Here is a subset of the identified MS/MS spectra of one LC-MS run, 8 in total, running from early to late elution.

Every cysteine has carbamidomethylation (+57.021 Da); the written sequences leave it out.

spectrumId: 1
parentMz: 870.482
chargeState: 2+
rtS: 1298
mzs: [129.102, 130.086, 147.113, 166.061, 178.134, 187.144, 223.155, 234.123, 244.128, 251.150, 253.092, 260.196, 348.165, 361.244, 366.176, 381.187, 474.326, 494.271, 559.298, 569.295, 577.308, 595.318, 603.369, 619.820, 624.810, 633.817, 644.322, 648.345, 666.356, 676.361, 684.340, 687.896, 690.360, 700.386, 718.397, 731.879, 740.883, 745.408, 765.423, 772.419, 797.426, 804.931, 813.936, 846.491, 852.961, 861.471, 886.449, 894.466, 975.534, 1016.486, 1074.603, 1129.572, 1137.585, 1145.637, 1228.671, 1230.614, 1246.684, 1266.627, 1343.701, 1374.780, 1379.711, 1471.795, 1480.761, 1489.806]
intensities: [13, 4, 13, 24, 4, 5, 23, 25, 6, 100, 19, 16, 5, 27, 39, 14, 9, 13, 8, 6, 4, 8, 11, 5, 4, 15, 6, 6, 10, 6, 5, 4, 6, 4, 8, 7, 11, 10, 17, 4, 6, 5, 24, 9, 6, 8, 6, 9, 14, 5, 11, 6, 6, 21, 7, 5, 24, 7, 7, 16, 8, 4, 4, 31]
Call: LHDKTAVEKDEITLK (0.99)
Share of listed intensity explained: 83%
Explained peaks:
129.102: y1-H2O
130.086: y1-NH3
147.113: y1
223.155: a2
244.128: internal-DK
251.150: b2
253.092: internal-HD
260.196: y2
348.165: b3-H2O
361.244: y3
366.176: b3
381.187: internal-HDK
474.326: y4
494.271: b4
569.295: b10²⁺
577.308: b5-H2O
595.318: b5
603.369: y5
624.810: b11-H2O²⁺
633.817: b11²⁺
648.345: b6-H2O
666.356: b6
687.896: y12²⁺
690.360: b12²⁺
700.386: y6-H2O
718.397: y6
731.879: b13-H2O²⁺
740.883: b13²⁺
745.408: y13²⁺
765.423: b7
797.426: b14²⁺
804.931: y14-H2O²⁺
813.936: y14²⁺
846.491: y7
861.471: prec-H2O²⁺
894.466: b8
975.534: y8
1074.603: y9
1137.585: b10
1145.637: y10
1228.671: y11-H2O
1246.684: y11
1266.627: b11
1374.780: y12
1379.711: b12
1471.795: y13-H2O
1480.761: b13
1489.806: y13

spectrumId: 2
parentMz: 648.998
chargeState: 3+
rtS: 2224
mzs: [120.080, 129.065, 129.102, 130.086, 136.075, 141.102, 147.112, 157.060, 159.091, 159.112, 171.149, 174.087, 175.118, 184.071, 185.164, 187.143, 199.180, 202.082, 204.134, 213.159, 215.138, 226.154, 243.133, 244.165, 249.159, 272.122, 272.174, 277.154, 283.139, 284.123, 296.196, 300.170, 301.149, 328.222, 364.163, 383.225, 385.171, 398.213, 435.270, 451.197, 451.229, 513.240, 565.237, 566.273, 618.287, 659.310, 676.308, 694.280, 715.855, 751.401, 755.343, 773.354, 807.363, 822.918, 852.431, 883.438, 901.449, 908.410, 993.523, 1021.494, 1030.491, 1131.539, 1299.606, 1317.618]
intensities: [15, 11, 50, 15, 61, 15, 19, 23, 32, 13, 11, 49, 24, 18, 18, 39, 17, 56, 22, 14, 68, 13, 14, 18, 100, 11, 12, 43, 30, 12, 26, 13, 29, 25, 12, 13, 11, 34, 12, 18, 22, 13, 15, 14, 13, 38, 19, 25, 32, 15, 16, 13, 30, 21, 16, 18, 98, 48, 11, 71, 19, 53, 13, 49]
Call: NSVTLIWTEPKYDGGHK (0.99)
Share of listed intensity explained: 59%
Explained peaks:
129.102: y1-H2O
130.086: y1-NH3
136.075: imm(Y)
147.112: y1
159.091: imm(W)
174.087: a2
184.071: b2-H2O
187.143: internal-TL-CO
202.082: b2
215.138: internal-TL
226.154: internal-PK
272.174: internal-IW-CO
283.139: b3-H2O
284.123: b3-NH3
300.170: internal-IW
301.149: b3
328.222: internal-TLI
385.171: b4-NH3
398.213: y4
451.229: y8²⁺
513.240: y5
566.273: y10²⁺
618.287: internal-PKYDGG
659.310: y11²⁺
676.308: y6
715.855: y12²⁺
822.918: y14²⁺
883.438: y8-H2O
901.449: y8
1030.491: y9
1131.539: y10
1299.606: y11-H2O
1317.618: y11

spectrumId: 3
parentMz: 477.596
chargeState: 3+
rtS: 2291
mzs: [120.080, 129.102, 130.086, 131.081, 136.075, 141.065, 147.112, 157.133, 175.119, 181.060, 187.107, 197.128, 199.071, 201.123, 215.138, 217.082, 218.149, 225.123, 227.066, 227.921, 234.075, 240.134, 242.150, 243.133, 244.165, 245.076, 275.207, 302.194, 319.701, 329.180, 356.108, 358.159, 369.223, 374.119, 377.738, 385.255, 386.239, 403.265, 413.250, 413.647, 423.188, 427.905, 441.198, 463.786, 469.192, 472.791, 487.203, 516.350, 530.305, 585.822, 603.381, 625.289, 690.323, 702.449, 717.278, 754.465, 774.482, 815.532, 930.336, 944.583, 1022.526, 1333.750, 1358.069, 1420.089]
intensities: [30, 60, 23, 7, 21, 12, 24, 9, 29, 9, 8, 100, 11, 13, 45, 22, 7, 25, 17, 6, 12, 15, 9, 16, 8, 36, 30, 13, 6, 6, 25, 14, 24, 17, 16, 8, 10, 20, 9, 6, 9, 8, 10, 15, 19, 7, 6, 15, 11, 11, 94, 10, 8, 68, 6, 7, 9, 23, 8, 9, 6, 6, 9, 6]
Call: Q[Deamidated]LEDELVSLQKK (0.99)
Share of listed intensity explained: 62%
Explained peaks:
129.102: y1-H2O
130.086: y1-NH3
147.112: y1
187.107: internal-VS
201.123: internal-SL
215.138: a2
217.082: internal-ED-CO
225.123: b2-H2O
227.066: internal-ED-H2O
242.150: internal-LQ
243.133: b2
245.076: internal-ED
275.207: y2
302.194: y5²⁺
329.180: internal-SLQ
356.108: internal-EDE-H2O
358.159: internal-LED
374.119: internal-EDE
385.255: y3-H2O
386.239: y3-NH3
403.265: y3
463.786: y8-H2O²⁺
469.192: b4-H2O
472.791: y8²⁺
487.203: b4
516.350: y4
530.305: y9²⁺
585.822: y10-H2O²⁺
603.381: y5
702.449: y6
815.532: y7
944.583: y8

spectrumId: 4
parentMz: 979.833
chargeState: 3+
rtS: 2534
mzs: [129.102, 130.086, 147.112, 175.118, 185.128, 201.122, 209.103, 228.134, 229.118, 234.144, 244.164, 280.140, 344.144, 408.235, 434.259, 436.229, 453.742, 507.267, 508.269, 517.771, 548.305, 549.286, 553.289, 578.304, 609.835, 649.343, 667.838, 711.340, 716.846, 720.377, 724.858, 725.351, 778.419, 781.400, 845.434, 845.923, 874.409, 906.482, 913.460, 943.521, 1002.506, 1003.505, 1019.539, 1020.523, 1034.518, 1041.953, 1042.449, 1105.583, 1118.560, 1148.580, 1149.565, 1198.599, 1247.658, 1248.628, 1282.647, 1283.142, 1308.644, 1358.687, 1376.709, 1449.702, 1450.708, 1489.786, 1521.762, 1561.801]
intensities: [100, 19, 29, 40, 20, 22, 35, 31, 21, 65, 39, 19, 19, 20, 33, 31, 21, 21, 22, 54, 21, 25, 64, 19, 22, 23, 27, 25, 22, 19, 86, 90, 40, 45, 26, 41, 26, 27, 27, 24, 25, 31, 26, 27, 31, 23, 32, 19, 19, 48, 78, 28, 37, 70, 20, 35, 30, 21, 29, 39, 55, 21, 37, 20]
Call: KALQEAHQQALDDLQVEEDKVN[Deamidated]SLSK (0.85); alternatively KALQEAHQQALDDLQ[Deamidated]VEEDKVNSLSK (0.10)
These differ only in where the modification sits.
Share of listed intensity explained: 50%
Explained peaks (top candidate):
129.102: y1-H2O
130.086: y1-NH3
147.112: y1
185.128: internal-AL
201.122: internal-SL
209.103: internal-AH
228.134: internal-QV
229.118: internal-LD
234.144: y2
344.144: internal-LDD
434.259: y4
453.742: b8²⁺
517.771: b9²⁺
549.286: y5
553.289: b10²⁺
609.835: b11²⁺
724.858: b13²⁺
778.419: b7
781.400: b14²⁺
845.434: b15²⁺
906.482: b8
1002.506: y9-H2O
1003.505: y9-H2O 13C
1020.523: y9
1149.565: y10
1248.628: y11
1358.687: y12-H2O
1561.801: b14

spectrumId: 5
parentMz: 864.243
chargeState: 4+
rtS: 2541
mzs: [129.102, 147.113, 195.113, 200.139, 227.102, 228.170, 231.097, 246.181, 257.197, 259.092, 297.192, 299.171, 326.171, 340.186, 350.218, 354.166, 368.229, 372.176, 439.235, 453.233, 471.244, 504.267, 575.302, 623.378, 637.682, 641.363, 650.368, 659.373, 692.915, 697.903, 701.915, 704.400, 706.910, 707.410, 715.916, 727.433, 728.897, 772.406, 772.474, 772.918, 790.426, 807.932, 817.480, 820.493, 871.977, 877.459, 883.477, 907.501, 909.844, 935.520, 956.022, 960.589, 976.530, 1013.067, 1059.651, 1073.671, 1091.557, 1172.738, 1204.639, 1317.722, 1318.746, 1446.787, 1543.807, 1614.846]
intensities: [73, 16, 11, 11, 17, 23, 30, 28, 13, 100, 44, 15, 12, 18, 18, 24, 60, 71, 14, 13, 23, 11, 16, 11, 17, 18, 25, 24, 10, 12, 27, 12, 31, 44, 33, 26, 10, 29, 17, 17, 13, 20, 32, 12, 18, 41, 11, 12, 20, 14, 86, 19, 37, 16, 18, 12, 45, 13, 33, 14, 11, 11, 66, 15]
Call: EEIVKKPPPPTTLIPAKAPEIIDVSSKAEEVK (0.99)
Share of listed intensity explained: 78%
Explained peaks:
129.102: y1-H2O
147.113: y1
195.113: internal-PP
200.139: internal-AK
227.102: internal-PE
228.170: y2-H2O
231.097: a2
246.181: y2
257.197: internal-KK
259.092: b2
297.192: internal-PAK
340.186: internal-PEI
354.166: b3-H2O
368.229: internal-PAKA
372.176: b3
439.235: y8²⁺
453.233: b4-H2O
471.244: b4
504.267: y4
575.302: y5
623.378: internal-PPTTLI
637.682: y18³⁺
650.368: b12-H2O²⁺
659.373: b12²⁺
706.910: b13-H2O²⁺
707.410: b13-H2O²⁺ 13C
715.916: b13²⁺
727.433: b6
772.406: y14²⁺
790.426: y7
807.932: y15²⁺
871.977: y16²⁺
877.459: y8
907.501: y17²⁺
909.844: y26³⁺
956.022: y18²⁺
976.530: y9
1091.557: y10
1204.639: y11
1543.807: y14
1614.846: y15

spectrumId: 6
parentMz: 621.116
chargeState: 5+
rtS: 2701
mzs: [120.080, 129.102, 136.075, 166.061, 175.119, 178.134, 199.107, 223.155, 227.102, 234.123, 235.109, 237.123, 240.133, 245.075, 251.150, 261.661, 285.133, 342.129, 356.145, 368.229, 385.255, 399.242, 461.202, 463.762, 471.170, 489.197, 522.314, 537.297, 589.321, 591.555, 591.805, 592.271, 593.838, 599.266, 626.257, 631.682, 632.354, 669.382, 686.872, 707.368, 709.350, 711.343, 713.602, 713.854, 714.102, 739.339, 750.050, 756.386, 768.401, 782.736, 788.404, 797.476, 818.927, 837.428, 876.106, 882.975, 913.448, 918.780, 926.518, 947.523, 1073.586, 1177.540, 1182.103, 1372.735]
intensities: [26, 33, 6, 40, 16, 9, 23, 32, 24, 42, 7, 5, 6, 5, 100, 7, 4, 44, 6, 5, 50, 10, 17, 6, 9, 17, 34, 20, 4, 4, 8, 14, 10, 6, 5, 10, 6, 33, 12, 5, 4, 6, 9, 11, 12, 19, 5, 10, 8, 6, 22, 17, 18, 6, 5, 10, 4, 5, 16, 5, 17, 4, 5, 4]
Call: LHPEDFPEEDKKTYGEIFEKFHPIR (0.99)
Share of listed intensity explained: 72%
Explained peaks:
120.080: imm(F)
136.075: imm(Y)
175.119: y1
199.107: internal-PE-CO
223.155: a2
227.102: internal-PE
245.075: internal-ED
251.150: b2
261.661: y4²⁺
285.133: internal-FH
342.129: internal-PED
356.145: internal-PEE
368.229: y3-NH3
385.255: y3
399.242: y6²⁺
463.762: y7²⁺
471.170: internal-PEED
489.197: internal-PEDF
522.314: y4
537.297: y8²⁺
592.271: b5
593.838: y9²⁺
599.266: internal-PEEDK
631.682: y15³⁺
669.382: y5
686.872: y11²⁺
711.343: a6
739.339: b6
768.401: y12²⁺
788.404: y19³⁺
797.476: y6
818.927: y13²⁺
837.428: y20³⁺
882.975: y14²⁺
918.780: y22³⁺
926.518: y7
1073.586: y8
1182.103: y19²⁺
1372.735: y11

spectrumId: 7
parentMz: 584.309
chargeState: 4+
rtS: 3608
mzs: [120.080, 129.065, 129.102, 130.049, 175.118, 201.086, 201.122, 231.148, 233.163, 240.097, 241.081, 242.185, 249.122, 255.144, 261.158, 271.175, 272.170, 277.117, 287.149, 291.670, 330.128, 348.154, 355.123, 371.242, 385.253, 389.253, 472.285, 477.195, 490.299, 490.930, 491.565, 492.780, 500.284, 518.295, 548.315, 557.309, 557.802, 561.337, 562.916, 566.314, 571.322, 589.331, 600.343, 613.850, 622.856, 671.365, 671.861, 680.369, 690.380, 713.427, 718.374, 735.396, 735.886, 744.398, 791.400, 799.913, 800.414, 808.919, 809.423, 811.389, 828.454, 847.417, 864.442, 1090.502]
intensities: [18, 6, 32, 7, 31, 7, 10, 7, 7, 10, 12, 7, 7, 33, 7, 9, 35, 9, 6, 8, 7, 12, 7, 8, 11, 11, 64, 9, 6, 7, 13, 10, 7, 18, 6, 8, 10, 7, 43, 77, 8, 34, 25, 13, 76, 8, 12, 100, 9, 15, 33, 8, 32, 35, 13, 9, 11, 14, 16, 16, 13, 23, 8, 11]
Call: KLFEAEEQDLFRDIQSLPR (0.99)
Share of listed intensity explained: 84%
Explained peaks:
120.080: imm(F)
175.118: y1
201.086: internal-EA
201.122: internal-SL
233.163: internal-LF-CO
242.185: b2
249.122: internal-FE-CO
255.144: y2-NH3
261.158: internal-LF
272.170: y2
277.117: internal-FE
291.670: y5-H2O²⁺
330.128: internal-EAE
348.154: internal-FEA
371.242: b3-H2O
385.253: y3
389.253: b3
472.285: y4
477.195: internal-FEAE
490.299: a4
492.780: y8²⁺
500.284: b4-H2O
518.295: b4
557.309: y9-H2O²⁺
557.802: y9-NH3²⁺
561.337: a5
566.314: y9²⁺
571.322: b5-H2O
589.331: b5
600.343: y5
613.850: y10-H2O²⁺
622.856: y10²⁺
671.365: y11-H2O²⁺
671.861: y11-NH3²⁺
680.369: y11²⁺
690.380: a6
713.427: y6
718.374: b6
735.396: y12-H2O²⁺
735.886: y12-NH3²⁺
744.398: y12²⁺
799.913: y13-H2O²⁺
800.414: y13-NH3²⁺
808.919: y13²⁺
809.423: y13²⁺ 13C
811.389: b13²⁺
828.454: y7
847.417: b7
864.442: y14-H2O²⁺
1090.502: b9

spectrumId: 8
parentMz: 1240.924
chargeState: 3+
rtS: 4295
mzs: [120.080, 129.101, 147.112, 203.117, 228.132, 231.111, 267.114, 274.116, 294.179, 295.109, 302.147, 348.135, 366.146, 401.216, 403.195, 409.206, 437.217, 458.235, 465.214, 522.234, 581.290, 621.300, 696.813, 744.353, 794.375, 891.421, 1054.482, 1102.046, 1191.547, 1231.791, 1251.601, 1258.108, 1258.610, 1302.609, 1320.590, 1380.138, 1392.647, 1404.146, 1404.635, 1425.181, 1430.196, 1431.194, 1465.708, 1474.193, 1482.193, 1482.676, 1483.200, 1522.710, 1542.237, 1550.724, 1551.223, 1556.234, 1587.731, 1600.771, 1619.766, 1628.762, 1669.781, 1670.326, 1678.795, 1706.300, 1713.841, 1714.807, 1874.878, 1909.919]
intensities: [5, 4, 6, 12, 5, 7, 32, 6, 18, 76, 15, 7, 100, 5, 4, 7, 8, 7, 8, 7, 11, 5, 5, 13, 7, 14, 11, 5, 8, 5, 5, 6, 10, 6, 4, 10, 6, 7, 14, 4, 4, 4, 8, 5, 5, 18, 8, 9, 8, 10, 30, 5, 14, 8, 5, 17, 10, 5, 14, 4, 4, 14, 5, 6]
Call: M[Oxidation]FAVGVGNAVEDELREIASEPVAEHYFYTADFK (0.99)
Share of listed intensity explained: 70%
Explained peaks:
120.080: imm(F)
129.101: y1-H2O
147.112: y1
228.132: internal-AVG
231.111: b2-CH4SO
267.114: a2
294.179: y2
295.109: b2
302.147: b3-CH4SO
348.135: b3-H2O
366.146: b3
401.216: b4-CH4SO
409.206: y3
437.217: a4
458.235: b5-CH4SO
465.214: b4
522.234: b5
581.290: y5
621.300: b6
744.353: y6
794.375: y13²⁺
891.421: y7
1054.482: y8
1191.547: y9
1258.108: y21²⁺
1258.610: y21²⁺ 13C
1320.590: y10
1380.138: y23²⁺
1550.724: y27²⁺
1551.223: y27²⁺ 13C
1587.731: y13
1619.766: y29-H2O²⁺
1628.762: y29²⁺
1669.781: y30-NH3²⁺

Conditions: Sample species: Homo sapiens. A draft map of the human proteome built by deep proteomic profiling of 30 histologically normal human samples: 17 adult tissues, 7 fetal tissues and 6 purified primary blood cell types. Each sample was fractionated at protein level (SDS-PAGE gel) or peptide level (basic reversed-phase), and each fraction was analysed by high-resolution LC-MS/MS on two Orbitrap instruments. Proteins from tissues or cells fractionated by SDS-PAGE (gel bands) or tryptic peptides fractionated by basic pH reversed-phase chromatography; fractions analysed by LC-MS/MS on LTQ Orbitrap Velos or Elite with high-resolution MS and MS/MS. Sample conditions: clinical group: histologically normal; time: fetal; material: heart; extract: basic reversed-phase peptide fractionation; method: basic reversed-phase fractionation, LTQ Orbitrap Elite; fraction: 12. The protease here was trypsin. Note that fragmentation was by HCD.